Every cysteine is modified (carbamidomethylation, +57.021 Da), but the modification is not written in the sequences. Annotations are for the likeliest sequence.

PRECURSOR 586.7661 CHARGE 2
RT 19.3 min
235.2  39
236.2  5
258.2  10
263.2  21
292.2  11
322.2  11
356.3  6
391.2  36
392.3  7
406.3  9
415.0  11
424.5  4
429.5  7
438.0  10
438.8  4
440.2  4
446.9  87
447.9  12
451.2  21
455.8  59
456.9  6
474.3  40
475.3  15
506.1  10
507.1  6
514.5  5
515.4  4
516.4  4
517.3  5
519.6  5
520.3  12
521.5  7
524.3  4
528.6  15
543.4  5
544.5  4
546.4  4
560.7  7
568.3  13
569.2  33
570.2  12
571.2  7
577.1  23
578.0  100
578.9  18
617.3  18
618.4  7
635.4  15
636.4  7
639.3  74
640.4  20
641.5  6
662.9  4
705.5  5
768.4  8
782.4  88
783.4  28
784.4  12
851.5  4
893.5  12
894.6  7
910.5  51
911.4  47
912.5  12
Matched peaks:
y2 +M(+15.99)R: 322.2
y3 +E: 451.2
y5 +TS: 639.3
y6 +E(+14.02): 782.4
y7 +Q: 910.5
y7^2: 455.8
b2 +VY: 263.2
b3 +Q: 391.2
b5 +E(+14.02)T: 635.4
b7 +SE: 851.5
y7-NH3: 893.5
b4-NH3: 517.3
b5-H2O: 617.3
a2: 235.2
parent-H2O^2: 578.0
b3 isotope: 392.3
b5 isotope: 636.4
y5 isotope: 640.4
y6 isotope: 783.4
y7-NH3 isotope: 894.6
Peptide: VYQE(+14.02)TSEM(+15.99)R, probability 0.90
PTMs: methylation on E4 and oxidation on M8
Molecular formula: C48H77N13O19S
Precursor mass error: -0.2 ppm
Matched intensity: 53%
Bond coverage: 6 of 8
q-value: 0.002
Source protein: Myeloid leukemia factor 2 (MLF2, Q15773)
Protein's organism: Homo sapiens
Neutral mass: 1171.518 Da

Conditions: Source organism: Homo sapiens. Experimental condition: strain: HEK293T; material: cells; extract: anti-HA immunoprecipitate. The protease here was trypsin. MS/MS on LTQ Orbitrap Elite, fragmentation by CID. Fragments were measured at unit resolution, so match them within 0.5 m/z.